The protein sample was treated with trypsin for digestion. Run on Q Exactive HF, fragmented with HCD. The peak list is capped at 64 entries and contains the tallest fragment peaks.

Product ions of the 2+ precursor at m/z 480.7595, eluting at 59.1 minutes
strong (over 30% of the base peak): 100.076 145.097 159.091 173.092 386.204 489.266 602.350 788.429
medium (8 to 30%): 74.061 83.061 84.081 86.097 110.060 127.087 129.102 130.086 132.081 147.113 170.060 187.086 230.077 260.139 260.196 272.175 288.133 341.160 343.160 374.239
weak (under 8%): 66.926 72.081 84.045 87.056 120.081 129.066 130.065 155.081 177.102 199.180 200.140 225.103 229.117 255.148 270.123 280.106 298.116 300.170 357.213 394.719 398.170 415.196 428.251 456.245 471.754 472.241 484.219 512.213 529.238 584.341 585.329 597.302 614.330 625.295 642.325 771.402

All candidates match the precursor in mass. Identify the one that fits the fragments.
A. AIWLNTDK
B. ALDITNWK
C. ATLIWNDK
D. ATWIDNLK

ATWIDNLK, labeled D.

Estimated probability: 0.99
Fragment ions: y1 (147.113) | y2 (260.196) | y3 (374.239) | y4 (489.266) | y5 (602.350) | y6 (788.429) | y6 2+ (394.719) | b2 (173.092) | y1-H2O (129.102) | y1-NH3 (130.086) | y3-NH3 (357.213) | y5-H2O (584.341) | y5-NH3 (585.329) | y6-NH3 (771.402) | y6-NH3 2+ (386.204) | b2-H2O (155.081) | b3-H2O (341.160) | a2 (145.097) | precursor-H2O 2+ (471.754) | internal-ID (229.117) | internal-DN (230.077) | internal-TW-CO (260.139) | internal-TW-H2O (270.123) | internal-WI-CO (272.175) | internal-TW (288.133) | internal-WI (300.170) | internal-IDN (343.160) | internal-WID (415.196) | internal-IDNL (456.245) | internal-WIDN (529.238) | immonium T (74.061) | immonium K-NH3 (84.081) | immonium L/I (86.097) | immonium N (87.056) | immonium W (159.091)